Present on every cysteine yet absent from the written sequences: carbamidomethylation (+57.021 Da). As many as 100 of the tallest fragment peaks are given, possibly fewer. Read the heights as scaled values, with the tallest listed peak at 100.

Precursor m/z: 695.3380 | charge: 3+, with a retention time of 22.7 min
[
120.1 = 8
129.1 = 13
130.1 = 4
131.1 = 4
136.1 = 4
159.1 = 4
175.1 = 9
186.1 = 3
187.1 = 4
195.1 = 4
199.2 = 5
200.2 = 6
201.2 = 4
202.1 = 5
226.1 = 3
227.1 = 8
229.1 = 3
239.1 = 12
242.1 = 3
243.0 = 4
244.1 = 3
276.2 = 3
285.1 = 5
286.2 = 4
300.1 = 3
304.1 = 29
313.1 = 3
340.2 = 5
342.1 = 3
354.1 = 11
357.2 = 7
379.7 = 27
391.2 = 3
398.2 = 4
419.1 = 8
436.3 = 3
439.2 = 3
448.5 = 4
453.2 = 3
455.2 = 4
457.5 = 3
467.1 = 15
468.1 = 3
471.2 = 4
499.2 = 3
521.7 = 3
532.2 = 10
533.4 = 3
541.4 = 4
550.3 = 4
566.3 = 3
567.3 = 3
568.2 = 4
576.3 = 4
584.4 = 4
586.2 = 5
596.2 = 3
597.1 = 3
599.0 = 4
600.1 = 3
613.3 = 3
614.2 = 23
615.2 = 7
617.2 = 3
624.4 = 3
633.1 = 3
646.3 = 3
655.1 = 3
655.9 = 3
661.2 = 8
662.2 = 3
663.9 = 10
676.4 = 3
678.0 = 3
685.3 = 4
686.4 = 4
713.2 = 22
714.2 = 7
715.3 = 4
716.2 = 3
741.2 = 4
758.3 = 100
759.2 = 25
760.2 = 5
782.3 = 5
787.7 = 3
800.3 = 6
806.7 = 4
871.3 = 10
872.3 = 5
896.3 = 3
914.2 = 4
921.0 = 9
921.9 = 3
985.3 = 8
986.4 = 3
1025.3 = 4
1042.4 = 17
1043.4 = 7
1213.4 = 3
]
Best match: THDLFVSNQGNLPEIDER - 0.99
Modifications: none
Chemical formula: C89H138N26O32
Matched intensity: 58%
Source protein: Pleiotropic regulator 1 (Tango4, Q9VYQ9)
Precursor neutral mass: 2082.992 Da
Fragment assignments: y(6) (758.3), y(2) (304.1), y(6)(2+) (379.7), y(6) isotope (759.2), b(5) (614.2), b(6) (713.2), y(9) or b(9) (1042.4), b(4) (467.1), b(2) (239.1), b(3) (354.1), b(12)(2+) (663.9), y(7) (871.3), y(4) (532.2), y(1) (175.1), y(5) (661.2), y(8) (985.3), y(3) (419.1), b(6) isotope (714.2), b(5) isotope (615.2), b(7) (800.3), y(7) isotope (872.3), b(7)-18 (782.3), b(4) isotope (468.1), y(8) isotope (986.4), b(11) (1213.4), b(8)-18 (896.3), b(5)-18 (596.2), y(5) isotope (662.2), y(4) isotope (533.4)

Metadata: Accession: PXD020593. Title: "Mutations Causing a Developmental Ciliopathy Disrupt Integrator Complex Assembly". The study covers Drosophila melanogaster and Homo sapiens. Sample conditions: strain: S2. The digesting enzyme was trypsin. The instrument used was Orbitrap Fusion. Fragment m/z values are accurate only to about 0.5.